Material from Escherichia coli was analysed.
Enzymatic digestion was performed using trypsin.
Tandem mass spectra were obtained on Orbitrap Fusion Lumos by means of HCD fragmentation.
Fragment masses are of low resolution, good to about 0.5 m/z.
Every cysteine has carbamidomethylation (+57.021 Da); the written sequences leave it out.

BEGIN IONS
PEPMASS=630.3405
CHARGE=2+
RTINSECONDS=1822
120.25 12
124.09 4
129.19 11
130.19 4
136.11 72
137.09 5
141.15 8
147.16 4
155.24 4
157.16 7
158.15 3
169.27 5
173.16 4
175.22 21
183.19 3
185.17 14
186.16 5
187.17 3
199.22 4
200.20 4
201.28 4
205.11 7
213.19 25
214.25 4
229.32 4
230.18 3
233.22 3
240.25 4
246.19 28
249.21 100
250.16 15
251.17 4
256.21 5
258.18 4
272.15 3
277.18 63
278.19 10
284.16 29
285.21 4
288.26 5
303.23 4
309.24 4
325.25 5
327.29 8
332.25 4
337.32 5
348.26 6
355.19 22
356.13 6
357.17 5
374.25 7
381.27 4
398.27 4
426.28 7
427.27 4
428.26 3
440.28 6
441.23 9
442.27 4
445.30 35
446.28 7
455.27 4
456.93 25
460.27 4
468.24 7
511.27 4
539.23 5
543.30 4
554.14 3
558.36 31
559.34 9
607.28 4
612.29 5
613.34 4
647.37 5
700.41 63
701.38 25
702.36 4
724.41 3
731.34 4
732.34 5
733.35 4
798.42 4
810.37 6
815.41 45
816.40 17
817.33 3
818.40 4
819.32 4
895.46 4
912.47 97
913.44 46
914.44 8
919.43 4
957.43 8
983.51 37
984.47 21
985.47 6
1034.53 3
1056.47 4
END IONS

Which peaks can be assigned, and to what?
y1 175.22, y2 246.19, y3 374.25, y5 558.36, y7 700.41, y8 815.41, y9 912.47, y9(2+) 456.93, y10 983.51, b2 277.18, b3 348.26, y1-H2O 157.16, y9-NH3 895.46, a2 249.21, y4 or b4 445.30, y5 M+1 559.34, y7 M+1 701.38, y8 M+1 816.40, y9 M+1 913.44, y10 M+1 984.47

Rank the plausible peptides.
YLAPDAAIAQAR (confidence 0.99)

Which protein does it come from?
Dihydropteroate synthase (sul2, F2WK63), residues 24 to 35.

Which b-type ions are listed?
b2 and b3.

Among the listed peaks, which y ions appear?
y1, y2, y3, y5, y7, y8, y9 and y10.

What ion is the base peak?
The ion at m/z 249.21 is a2, corresponding to the first 2 residues (YL), charge 1+, minus CO.